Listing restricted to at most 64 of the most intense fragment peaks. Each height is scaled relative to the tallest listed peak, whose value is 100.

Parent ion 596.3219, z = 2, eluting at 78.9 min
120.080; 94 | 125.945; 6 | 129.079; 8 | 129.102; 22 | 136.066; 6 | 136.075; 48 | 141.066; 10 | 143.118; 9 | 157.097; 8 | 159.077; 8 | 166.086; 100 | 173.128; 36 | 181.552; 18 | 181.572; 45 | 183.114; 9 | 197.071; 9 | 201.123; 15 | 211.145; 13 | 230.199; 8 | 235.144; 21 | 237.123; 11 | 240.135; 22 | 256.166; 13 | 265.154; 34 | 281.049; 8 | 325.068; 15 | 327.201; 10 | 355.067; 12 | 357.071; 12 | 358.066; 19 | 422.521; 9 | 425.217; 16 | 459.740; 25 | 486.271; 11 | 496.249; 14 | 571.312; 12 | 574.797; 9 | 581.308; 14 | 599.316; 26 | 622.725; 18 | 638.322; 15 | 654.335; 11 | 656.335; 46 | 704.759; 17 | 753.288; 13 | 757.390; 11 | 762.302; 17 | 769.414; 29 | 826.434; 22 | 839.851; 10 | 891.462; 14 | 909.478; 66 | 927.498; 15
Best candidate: VGVAGSGAGIGTVF - near certain
Chemical formula: C53H86N14O17
Theoretical neutral mass: 1190.6295 Da
Error: -0.2 ppm
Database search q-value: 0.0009
Specificity: one end was not made by the enzyme
Labelled peaks: 120.08 immonium F, 129.10 a2, 141.07 internal GT-H2O, 157.10 b2, 159.08 internal GT, 166.09 y1, 173.13 internal TV-CO, 183.11 internal TV-H2O, 201.12 internal TV, 256.17 b3, 265.15 y2, 327.20 b4, 581.31 b8-H2O, 599.32 b8, 638.32 b9-H2O, 656.34 b9, 769.41 b10, 826.43 b11, 909.48 b12-H2O, 927.50 b12

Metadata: The sample was prepared from Homo sapiens. The protein sample was treated with chymotrypsin for digestion. The measurements used Orbitrap Eclipse as the mass spectrometer and HCD for fragmentation.